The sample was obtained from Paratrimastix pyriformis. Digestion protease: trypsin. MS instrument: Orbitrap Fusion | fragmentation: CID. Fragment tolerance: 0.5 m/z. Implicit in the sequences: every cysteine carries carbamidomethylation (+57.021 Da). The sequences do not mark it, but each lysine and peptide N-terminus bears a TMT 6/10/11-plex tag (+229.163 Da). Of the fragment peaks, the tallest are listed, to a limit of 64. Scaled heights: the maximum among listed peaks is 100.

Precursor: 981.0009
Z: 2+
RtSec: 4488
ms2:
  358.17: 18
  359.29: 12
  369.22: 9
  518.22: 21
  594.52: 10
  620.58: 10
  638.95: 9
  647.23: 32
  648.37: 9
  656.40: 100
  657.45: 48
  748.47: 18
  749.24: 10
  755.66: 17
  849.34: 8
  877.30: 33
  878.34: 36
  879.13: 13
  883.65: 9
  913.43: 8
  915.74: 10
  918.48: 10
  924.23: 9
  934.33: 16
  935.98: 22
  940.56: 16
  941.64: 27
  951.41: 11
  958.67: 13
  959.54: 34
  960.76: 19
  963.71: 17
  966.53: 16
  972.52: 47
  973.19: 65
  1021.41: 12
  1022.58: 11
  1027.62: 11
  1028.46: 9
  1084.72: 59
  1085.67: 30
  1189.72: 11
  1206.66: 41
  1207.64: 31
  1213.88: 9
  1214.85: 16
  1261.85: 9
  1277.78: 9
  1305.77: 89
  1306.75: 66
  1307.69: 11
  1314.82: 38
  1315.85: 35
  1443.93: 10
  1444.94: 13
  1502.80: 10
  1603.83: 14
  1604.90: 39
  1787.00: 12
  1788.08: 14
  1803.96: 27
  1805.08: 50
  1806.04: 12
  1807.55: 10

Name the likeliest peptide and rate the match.
QCETEGSGQVPVTALR, 99%

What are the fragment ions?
[(656.40, "y6"), (755.66, "y7"), (883.65, "y8"), (940.56, "y9"), (1027.62, "y10"), (1084.72, "y11"), (1213.88, "y12"), (1314.82, "y13"), (1443.93, "y14"), (1603.83, "y15"), (358.17, "b1"), (518.22, "b2"), (647.23, "b3"), (748.47, "b4"), (877.30, "b5"), (934.33, "b6"), (1021.41, "b7"), (1206.66, "b9"), (1305.77, "b10"), (1787.00, "b15"), (849.34, "a5"), (648.37, "b3 13C"), (657.45, "y6 13C"), (1028.46, "y10 13C"), (1085.67, "y11 13C"), (1207.64, "b9 13C"), (1306.75, "b10 13C"), (1315.85, "y13 13C"), (1788.08, "b15 13C")]

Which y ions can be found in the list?
y6, y7, y8, y9, y10, y11, y12, y13, y14 and y15.

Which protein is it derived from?
Flagellar protofilament ribbon protein rib74 (PAPYR_6646, A0ABQ8UEV6), residues 540 to 555.

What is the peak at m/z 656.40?
The identity of the m/z 656.40 peak is y6: the last 6 residues (PVTALR), charge 1+.